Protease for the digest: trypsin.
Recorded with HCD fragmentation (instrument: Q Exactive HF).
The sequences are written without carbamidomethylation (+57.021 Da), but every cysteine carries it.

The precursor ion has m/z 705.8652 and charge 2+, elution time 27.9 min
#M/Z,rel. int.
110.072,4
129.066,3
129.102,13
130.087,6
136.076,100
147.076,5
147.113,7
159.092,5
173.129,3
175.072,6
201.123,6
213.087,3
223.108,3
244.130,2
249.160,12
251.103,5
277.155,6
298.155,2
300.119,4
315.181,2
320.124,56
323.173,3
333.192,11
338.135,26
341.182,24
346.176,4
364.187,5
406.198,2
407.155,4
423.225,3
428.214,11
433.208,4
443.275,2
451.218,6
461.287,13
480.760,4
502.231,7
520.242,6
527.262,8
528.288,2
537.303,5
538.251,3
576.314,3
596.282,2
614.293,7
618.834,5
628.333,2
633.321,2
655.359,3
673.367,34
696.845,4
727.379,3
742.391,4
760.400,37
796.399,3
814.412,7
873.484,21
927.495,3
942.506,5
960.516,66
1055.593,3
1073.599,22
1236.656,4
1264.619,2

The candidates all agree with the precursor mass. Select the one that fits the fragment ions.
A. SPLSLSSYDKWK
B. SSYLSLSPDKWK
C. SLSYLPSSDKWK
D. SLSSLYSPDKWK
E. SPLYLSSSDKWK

SSYLSLSPDKWK, option B.

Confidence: 99%
Explained peaks: 129.102 -> y1-H2O; 130.087 -> y1-NH3; 136.076 -> imm(Y); 147.076 -> a2; 147.113 -> y1; 159.092 -> imm(W); 173.129 -> int. LS-CO; 175.072 -> b2; 201.123 -> int. LS; 213.087 -> int. PD; 223.108 -> int. SY-CO; 244.130 -> int. DK; 249.160 -> int. YL-CO; 251.103 -> int. SY; 277.155 -> int. YL; 300.119 -> int. SPD; 315.181 -> y2-H2O; 320.124 -> b3-H2O; 333.192 -> y2; 338.135 -> b3; 341.182 -> int. PDK; 346.176 -> int. SYL-H2O; 364.187 -> int. SYL; 423.225 -> a4; 428.214 -> int. SPDK; 433.208 -> b4-H2O; 443.275 -> y3-H2O; 451.218 -> b4; 461.287 -> y3; 480.760 -> y8²⁺; 520.242 -> b5-H2O; 527.262 -> int. PDKW; 537.303 -> y9²⁺; 538.251 -> b5; 576.314 -> y4; 618.834 -> y10²⁺; 633.321 -> b6-H2O; 655.359 -> y5-H2O; 673.367 -> y5; 742.391 -> y6-H2O; 760.400 -> y6; 873.484 -> y7; 942.506 -> y8-H2O; 960.516 -> y8; 1055.593 -> y9-H2O; 1073.599 -> y9; 1236.656 -> y10; 1264.619 -> b11